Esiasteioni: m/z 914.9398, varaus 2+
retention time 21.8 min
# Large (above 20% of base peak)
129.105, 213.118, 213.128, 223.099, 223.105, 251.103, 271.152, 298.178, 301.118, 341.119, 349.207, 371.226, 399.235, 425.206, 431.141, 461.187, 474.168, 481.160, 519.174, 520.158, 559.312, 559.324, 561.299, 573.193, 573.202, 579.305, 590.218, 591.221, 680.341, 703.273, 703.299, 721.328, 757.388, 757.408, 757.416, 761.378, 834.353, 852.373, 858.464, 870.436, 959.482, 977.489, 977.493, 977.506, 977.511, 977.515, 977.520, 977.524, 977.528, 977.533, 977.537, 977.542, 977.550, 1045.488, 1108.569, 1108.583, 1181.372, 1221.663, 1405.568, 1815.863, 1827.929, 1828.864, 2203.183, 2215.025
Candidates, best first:
* SYGNDALMPSLTETKTT: 0.99
Modifications: none
Theoretical neutral mass: 1827.8560 Da
Explained intensity: 33%
Bonds covered: 8 of 16
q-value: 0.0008
Ion assignments:
- y3, 349.207
- y5, 579.305
- y6, 680.341
- y9, 977.515
- y10, 1108.569
- y11, 1221.663
- y14 2+, 761.378
- b2, 251.103
- b7, 721.328
- b8, 852.373
- y5-H2O, 561.299
- y9-H2O, 959.482
- b5-H2O, 519.174
- b5-NH3, 520.158
- b6-H2O, 590.218
- b6-NH3, 591.221
- b7-H2O, 703.299
- b8-H2O, 834.353
- a2, 223.105
- precursor, 1828.864
- int. PSL, 298.178
- int. NDA, 301.118

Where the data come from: The sample derives from Homo sapiens. Recorded for this sample: run type: fraction series; strain: IHW09031; material: HLA-homozygous B lymphoblastoid cells; medium: RPMI with 15% fetal bovine serum and sodium pyruvate; extract: HLA-DQ-bound peptides (SPVL3 antibody affinity eluate); fraction: RP-HPLC fraction 21. Digestion: none; peptides measured without protease treatment. The measurements were made on TripleTOF 5600.